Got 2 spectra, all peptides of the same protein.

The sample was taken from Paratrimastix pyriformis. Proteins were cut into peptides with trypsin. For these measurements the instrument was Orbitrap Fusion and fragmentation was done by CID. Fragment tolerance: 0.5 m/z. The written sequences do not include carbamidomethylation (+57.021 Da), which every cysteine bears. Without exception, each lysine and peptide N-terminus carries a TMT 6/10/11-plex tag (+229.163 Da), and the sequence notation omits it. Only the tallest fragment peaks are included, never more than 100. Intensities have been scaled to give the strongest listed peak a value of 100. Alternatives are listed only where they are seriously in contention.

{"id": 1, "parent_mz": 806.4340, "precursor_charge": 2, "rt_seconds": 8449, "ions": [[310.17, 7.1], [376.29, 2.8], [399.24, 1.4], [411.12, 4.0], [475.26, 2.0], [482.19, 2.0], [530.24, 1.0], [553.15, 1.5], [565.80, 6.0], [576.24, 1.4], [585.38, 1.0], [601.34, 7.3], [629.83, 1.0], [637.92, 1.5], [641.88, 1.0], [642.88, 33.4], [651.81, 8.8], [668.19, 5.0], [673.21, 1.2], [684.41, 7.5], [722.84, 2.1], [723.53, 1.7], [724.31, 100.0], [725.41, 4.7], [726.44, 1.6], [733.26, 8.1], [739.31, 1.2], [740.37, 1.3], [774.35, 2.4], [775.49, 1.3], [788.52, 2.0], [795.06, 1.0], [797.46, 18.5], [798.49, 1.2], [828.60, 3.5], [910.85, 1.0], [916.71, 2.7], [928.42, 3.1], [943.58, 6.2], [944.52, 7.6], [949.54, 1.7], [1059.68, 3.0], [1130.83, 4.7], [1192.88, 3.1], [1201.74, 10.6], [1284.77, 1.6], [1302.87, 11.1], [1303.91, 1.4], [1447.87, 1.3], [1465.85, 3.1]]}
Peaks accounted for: y2 at 310.17, y3 at 411.12, y4 at 482.19, y6 at 668.19, y8 at 928.42, b5 at 684.41, b7 at 944.52, b8 at 1059.68, b9 at 1130.83, b10 at 1201.74, b11 at 1302.87, b12 at 1465.85, a7 at 916.71, b11 iso1 at 1303.91
Peptide: AVNAVLFDAATYQ [99%]

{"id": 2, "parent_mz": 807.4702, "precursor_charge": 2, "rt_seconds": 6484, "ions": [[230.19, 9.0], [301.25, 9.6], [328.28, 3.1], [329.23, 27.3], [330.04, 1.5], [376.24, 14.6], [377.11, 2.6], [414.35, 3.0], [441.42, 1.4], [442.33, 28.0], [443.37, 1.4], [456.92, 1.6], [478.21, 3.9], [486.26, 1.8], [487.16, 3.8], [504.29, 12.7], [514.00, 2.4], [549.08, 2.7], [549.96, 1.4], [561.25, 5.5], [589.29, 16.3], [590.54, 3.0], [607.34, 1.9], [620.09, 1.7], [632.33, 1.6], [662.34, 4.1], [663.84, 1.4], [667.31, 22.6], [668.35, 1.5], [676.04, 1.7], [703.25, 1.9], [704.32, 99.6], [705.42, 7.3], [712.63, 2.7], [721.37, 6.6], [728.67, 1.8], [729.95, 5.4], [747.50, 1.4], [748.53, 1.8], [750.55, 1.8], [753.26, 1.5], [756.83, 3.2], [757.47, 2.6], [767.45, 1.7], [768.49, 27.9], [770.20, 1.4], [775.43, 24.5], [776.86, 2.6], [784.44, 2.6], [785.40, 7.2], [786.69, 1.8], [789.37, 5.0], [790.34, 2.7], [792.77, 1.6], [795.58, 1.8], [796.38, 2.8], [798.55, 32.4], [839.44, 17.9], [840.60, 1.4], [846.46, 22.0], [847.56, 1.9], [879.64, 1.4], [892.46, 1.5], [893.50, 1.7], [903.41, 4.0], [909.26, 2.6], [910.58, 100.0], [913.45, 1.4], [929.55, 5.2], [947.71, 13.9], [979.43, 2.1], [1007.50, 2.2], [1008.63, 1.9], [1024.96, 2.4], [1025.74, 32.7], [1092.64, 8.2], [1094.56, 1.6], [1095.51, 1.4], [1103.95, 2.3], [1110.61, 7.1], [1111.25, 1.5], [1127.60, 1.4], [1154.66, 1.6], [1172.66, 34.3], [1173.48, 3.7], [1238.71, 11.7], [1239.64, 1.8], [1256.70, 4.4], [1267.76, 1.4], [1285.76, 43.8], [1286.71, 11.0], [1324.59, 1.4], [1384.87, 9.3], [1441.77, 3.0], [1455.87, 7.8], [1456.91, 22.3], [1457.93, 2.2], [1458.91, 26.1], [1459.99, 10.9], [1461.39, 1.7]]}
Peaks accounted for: y1 at 376.24, y2 at 504.29, y3 at 667.31, y4 at 768.49, y5 at 839.44, y6 at 910.58, y7 at 1025.74, y8 at 1172.66, y9 at 1285.76, b1 at 329.23, b2 at 442.33, b3 at 589.29, b4 at 704.32, b5 at 775.43, b6 at 846.46, b7 at 947.71, b8 at 1110.61, b9 at 1238.71, y7-18 at 1007.50, b5-18 at 757.47, b7-18 at 929.55, b8-18 at 1092.64, a1 at 301.25, a2 at 414.35, a3 at 561.25, parent-18^2+ at 798.55, y1 iso1 at 377.11, b2 iso1 at 443.37, y3 iso1 at 668.35, b4 iso1 at 705.42, y5 iso1 at 840.60, b6 iso1 at 847.56, y8 iso1 at 1173.48, b9 iso1 at 1239.64, y9 iso1 at 1286.71
Peptide: VLFDAATYQK [99%]

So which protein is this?
40S ribosomal protein S25 (PAPYR_1812, A0ABQ8UUD8).

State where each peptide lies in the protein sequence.
AVNAVLFDAATYQ (31-43), VLFDAATYQK (35-44).

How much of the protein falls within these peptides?
Of the 112 residues in the protein, the peptides cover 14, or 12%.